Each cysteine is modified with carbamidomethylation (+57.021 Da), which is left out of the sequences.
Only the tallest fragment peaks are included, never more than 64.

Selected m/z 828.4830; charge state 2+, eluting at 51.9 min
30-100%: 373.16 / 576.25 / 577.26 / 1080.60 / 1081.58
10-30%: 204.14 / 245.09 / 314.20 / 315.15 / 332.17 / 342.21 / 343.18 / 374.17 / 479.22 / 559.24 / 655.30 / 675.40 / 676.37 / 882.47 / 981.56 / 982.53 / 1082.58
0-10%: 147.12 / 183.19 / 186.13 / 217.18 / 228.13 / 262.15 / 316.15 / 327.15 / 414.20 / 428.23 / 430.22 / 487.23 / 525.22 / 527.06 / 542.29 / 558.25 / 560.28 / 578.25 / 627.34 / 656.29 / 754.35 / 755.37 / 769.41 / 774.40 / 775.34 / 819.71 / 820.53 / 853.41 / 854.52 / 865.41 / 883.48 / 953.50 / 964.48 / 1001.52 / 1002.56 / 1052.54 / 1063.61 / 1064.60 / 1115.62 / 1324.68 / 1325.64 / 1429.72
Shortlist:
#1 KVGEQLNLVVPFQGK [good, 90%]
Modified residues: none
Chemical formula: C76H126N20O21
Calculated mass: 1654.9406 Da
Precursor mass error: +6.5 ppm
Matched intensity: 62%
Bond coverage: 12 of 14
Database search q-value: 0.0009
Species: Homo sapiens
Order not shown by the fragments: K1-V2, G3-E4
Explained peaks:
147.12: y(1)
186.13: y(2)-H2O
204.14: y(2)
228.13: b(2)
314.20: y(3)-H2O
315.15: y(3)-NH3
332.17: y(3)
414.20: b(4)
479.22: y(4)
525.22: b(5)-NH3
542.29: b(5)
558.25: y(5)-H2O
559.24: y(5)-NH3
560.28: y(5)-NH3 isotope
576.25: y(5)
577.26: y(5) isotope
627.34: a(6)
655.30: b(6)
656.29: b(6) isotope
675.40: y(6)
676.37: y(6) isotope
769.41: b(7)
774.40: y(7)
854.52: a(8)
865.41: b(8)-NH3
882.47: b(8)
953.50: a(9)
964.48: b(9)-NH3
981.56: b(9)
1001.52: y(9)
1002.56: y(9) isotope
1052.54: a(10)
1063.61: b(10)-NH3
1080.60: b(10)
1324.68: b(12)
1325.64: b(12) isotope

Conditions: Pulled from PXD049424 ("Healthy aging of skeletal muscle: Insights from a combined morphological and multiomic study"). Species sampled: Homo sapiens. Recorded for this sample: material: skeletal muscle biopsy; clinical group: healthy (no neuromuscular disorder); extract: whole tissue protein lysate, tryptic digest. The enzyme used for digestion was trypsin. Acquired on Orbitrap Fusion Lumos with HCD. MS2 resolution: low (0.5 m/z tolerance).